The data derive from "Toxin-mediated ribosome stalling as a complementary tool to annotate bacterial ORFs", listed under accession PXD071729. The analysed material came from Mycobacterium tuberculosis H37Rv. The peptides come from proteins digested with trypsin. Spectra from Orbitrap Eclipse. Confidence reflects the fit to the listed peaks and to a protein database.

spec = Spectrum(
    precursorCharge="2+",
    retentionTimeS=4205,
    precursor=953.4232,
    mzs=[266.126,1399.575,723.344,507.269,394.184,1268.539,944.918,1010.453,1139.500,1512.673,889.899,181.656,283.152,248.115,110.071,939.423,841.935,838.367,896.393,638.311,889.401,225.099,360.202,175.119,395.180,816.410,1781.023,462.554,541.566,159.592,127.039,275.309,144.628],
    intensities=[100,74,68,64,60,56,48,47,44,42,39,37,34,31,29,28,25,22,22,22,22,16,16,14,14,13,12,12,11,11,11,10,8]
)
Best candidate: GAHQLMEEATDAYEQGR, probability 0.99
Mass error: -0.2 ppm | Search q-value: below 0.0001 | From protein: Probable cysteine desulfurase (csd, P9WQ69) | Protein's organism: Mycobacterium tuberculosis | Observed mass: 1904.832 Da | Order not fixed by the main ion series: G1-A2, A12-E14, Q15-G16
Fragment assignments:
110.071  H immonium
175.119  y_1
248.115  b_3-H2O
266.126  b_3
360.202  y_3
394.184  b_4
507.269  b_5
638.311  b_6
723.344  y_6
838.367  y_7
889.401  y_15²⁺
889.899  y_15²⁺ M+1
896.393  b_8
939.423  y_8
944.918  precursor-NH3²⁺
1010.453  y_9
1139.500  y_10
1268.539  y_11
1399.575  y_12
1512.673  y_13